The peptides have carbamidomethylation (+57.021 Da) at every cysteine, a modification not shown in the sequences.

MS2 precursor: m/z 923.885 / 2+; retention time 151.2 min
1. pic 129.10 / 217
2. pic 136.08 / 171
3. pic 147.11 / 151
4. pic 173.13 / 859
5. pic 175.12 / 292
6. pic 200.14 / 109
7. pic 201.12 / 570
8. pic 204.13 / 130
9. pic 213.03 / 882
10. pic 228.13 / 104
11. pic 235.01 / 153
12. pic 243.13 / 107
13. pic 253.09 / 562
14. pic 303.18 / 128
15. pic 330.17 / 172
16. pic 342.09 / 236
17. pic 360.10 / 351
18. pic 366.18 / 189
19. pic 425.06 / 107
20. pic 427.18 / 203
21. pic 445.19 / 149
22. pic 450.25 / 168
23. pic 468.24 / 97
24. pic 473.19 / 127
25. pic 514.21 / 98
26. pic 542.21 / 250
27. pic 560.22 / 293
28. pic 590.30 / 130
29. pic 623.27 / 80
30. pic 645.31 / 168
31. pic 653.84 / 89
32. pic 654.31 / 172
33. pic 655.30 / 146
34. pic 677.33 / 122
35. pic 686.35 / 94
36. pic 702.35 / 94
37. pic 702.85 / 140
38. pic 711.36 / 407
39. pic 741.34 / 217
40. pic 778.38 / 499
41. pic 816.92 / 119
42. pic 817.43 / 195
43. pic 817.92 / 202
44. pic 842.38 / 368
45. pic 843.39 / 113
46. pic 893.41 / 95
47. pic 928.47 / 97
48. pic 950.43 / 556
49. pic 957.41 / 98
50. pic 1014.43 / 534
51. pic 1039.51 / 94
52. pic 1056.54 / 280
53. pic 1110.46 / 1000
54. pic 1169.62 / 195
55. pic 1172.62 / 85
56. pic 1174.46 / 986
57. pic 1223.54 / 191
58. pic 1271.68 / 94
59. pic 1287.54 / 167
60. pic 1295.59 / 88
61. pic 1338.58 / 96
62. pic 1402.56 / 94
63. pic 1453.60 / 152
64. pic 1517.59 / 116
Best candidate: SLEDDICGDTSGM[+15.9949]FQR (almost certain)
Modifications: oxidation on M13 | Theoretical neutral mass: 1845.7509 Da | Cleavages seen: 13 of 15 | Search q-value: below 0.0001 | Protein: Annexin A4 isoform X1 (anxa4, A0AC58GJ28) | Species: Danio rerio
Assigned peaks:
* 173.13 = a2
* 175.12 = y1
* 201.12 = b2
* 303.18 = y2
* 330.17 = b3
* 342.09 = internal-EDD-H2O
* 360.10 = internal-EDD
* 427.18 = b4-H2O
* 445.19 = b4
* 450.25 = y3
* 473.19 = internal-LEDD
* 542.21 = b5-H2O
* 560.22 = b5
* 590.30 = y5-CH4SO
* 654.31 = y5
* 655.30 = b6-H2O
* 677.33 = y6-CH4SO
* 741.34 = y6
* 778.38 = y7-CH4SO
* 842.38 = y7
* 893.41 = y8-CH4SO
* 950.43 = y9-CH4SO
* 957.41 = y8
* 1014.43 = y9
* 1110.46 = y10-CH4SO
* 1174.46 = y10
* 1223.54 = y11-CH4SO
* 1287.54 = y11
* 1338.58 = y12-CH4SO
* 1402.56 = y12
* 1453.60 = y13-CH4SO
* 1517.59 = y13

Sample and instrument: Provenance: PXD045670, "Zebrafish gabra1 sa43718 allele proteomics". Species: Danio rerio. Experimental condition: material: whole brain homogenate. Cleavage enzyme: trypsin. Acquired on Q Exactive.